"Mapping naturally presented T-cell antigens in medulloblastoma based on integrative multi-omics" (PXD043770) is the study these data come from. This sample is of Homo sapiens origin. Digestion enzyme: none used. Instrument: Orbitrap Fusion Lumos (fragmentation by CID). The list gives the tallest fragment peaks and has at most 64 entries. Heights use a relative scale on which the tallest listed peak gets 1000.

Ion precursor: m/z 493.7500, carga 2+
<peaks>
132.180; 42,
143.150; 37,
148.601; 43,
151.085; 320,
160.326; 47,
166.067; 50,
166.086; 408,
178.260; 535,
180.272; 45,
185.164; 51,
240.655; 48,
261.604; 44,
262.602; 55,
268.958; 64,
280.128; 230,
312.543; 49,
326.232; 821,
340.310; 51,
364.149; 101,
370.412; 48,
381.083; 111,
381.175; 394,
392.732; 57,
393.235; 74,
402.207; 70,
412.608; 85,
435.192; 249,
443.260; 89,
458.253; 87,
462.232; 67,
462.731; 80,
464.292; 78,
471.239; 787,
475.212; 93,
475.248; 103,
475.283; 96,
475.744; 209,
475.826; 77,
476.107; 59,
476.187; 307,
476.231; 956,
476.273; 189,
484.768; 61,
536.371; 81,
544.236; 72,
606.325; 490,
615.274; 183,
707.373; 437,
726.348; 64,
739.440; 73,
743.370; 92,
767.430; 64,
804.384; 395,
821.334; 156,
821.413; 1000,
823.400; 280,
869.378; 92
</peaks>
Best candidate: GSVKAYTNF - firm, 99%
Share of listed intensity explained: 37% | Observed mass: 985.485 Da | Residues the ladder does not order: G1-V3
Peak assignments:
166.086 → y1
280.128 → y2
364.149 → y3-NH3
381.175 → y3
402.207 → b8-H2O^2+
443.260 → b5
544.236 → y4
606.325 → b6
615.274 → y5
707.373 → b7
726.348 → y6-NH3
743.370 → y6
804.384 → b8-NH3
821.413 → b8